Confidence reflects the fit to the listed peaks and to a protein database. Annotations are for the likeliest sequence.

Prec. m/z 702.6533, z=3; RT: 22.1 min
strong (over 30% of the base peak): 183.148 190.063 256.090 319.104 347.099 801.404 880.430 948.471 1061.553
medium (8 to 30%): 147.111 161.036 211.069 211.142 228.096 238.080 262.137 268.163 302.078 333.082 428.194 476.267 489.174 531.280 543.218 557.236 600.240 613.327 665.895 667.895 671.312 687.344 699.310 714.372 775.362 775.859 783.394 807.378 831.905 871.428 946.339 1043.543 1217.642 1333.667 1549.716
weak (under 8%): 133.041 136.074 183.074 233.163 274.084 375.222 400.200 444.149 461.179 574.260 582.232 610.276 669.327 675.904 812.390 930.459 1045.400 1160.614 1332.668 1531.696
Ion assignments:
147.111 y1 +K
262.137 y2 +D
375.222 y3 +L
476.267 y4 +T
613.327 y5 +H
714.372 y6 +T
801.404 y7 +S
948.471 y8 +F
1061.553 y9 +L
531.280 y9^2+
1160.614 y10 +V
1217.642 y11 +G
1332.668 y12 +D
1549.716 y14 +GC(+57.02)
775.362 y14^2+
831.905 y15^2+ +I
880.430 y16^2+ +P
347.099 b2 +(+57.02)-C(+57.02)E
444.149 b3 +P
557.236 b4 +I
946.339 b8
1045.400 b9 +V
783.394 y7-H2O
930.459 y8-H2O
1043.543 y9-H2O
1531.696 y14-H2O
871.428 y16-H2O^2+
190.063 a1
319.104 a2
183.148 PI-CO internal
211.142 PI internal
268.163 PIG internal
333.082 GC(+57.02)D internal
428.194 PIGC(+57.02) internal
543.218 PIGC(+57.02)D internal
600.240 PIGC(+57.02)DG internal
133.041 immonium C(cam)
775.859 y14^2+ isotope
1333.667 y12 isotope
Peptide matches:
1. (+57.02)-C(+57.02)EPIGC(+57.02)DGVLFSTHTLDK, 60%
2. C(+57.02)E(+57.02)PIGC(+57.02)DGVLFSTHTLDK, 15%

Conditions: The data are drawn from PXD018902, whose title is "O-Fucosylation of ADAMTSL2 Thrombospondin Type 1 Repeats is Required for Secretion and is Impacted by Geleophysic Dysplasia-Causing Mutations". Derived from Mus musculus. The sample: strain: HEK293T (expression host); material: purified recombinant ADAMTSL2-Myc-6xHis protein. Protease used: trypsin. Measured on Q Exactive (HCD).